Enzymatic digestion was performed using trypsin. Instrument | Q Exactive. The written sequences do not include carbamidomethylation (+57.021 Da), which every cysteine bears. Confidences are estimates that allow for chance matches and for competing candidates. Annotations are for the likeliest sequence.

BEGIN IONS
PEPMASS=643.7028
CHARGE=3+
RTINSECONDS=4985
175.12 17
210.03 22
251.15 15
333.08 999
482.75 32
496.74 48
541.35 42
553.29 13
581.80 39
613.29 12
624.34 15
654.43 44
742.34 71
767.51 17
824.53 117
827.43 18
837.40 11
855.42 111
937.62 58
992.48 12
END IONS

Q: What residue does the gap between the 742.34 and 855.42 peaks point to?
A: The gap comes to 113.08. The residue that fits is leucine or isoleucine (L/I), residue mass 113.08.

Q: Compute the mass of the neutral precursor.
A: In daltons, 1928.087, from (m/z − 1.00728) × 3.

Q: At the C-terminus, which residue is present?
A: R, that is, arginine.

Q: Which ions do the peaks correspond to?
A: y1 at 175.12, y5 at 541.35, y6 at 654.43, y7 at 767.51, y8 at 824.53, y9 at 937.62, b5 at 613.29, b6 at 742.34, b7 at 855.42, b8 at 992.48, b8^2 at 496.74, b9^2 at 553.29, b10^2 at 581.80, b7-18 at 837.40, a7 at 827.43

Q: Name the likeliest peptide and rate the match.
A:
- ERTPEELHLGILGPVIR (prob. 99%)

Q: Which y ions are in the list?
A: y1, y5, y6, y7, y8 and y9.

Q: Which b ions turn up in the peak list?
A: b5, b6, b7, b8, b9 and b10.